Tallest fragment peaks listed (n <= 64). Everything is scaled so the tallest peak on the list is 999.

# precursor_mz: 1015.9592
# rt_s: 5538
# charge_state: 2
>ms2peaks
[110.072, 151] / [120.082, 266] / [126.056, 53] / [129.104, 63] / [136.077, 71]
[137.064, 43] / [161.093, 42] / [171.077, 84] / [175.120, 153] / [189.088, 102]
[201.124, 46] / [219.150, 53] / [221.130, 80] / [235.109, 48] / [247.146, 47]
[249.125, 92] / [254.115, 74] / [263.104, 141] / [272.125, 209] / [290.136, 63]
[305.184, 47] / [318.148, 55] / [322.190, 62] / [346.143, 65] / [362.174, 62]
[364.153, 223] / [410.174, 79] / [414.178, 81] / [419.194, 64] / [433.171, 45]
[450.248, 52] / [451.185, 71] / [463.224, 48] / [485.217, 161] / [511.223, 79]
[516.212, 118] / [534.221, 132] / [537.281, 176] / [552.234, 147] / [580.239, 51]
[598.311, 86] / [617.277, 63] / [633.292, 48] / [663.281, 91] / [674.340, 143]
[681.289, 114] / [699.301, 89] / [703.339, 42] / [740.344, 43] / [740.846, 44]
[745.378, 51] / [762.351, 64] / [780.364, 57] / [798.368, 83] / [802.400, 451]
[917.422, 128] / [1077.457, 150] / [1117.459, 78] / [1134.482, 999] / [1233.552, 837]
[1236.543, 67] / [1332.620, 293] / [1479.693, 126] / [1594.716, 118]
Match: TSTFDFVVGC[Carbamidomethyl]DGAHSQFR
Confidence in the match: secure, 99%
Alternative assignments: none in contention
PTMs: carbamidomethylation on C10; Bonds covered: 16 of 17; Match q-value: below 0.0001; Protein match: Kynurenine 3-monooxygenase (BNA4, Q5A7M3); Stretches of unproven order: T1-S2
Peak labels:
110.07,immonium H
120.08,immonium F
161.09,a2
171.08,b2-18
175.12,y1
189.09,b2
219.15,internal FV-28
221.13,internal TF-28
235.11,internal FD-28
247.15,internal FV
249.13,internal TF
263.10,internal FD
272.13,b3-18
290.14,b3
322.19,y2
346.14,internal TFD-18
362.17,internal DFV
364.15,internal TFD
410.17,internal FDF
419.19,b4-18
450.25,y3
451.19,internal STFD
511.22,internal TFDF
534.22,b5-18
537.28,y4
552.23,b5
617.28,y11^2
674.34,y5
681.29,b6-18
699.30,b6
740.34,y13^2
740.85,y13^2 13C
745.38,y6
780.36,b7-18
798.37,b7
802.40,y7
917.42,y8
1077.46,y9
1117.46,y10-17
1134.48,y10
1233.55,y11
1332.62,y12
1479.69,y13
1594.72,y14

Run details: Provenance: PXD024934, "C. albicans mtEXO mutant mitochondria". The sample was prepared from Candida albicans. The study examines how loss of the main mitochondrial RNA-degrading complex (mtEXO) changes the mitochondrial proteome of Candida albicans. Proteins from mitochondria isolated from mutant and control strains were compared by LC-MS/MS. The sample: material: isolated mitochondria; extract: FASP trypsin digest. Protease: trypsin. Instrument: LTQ Orbitrap Elite (fragmentation by HCD).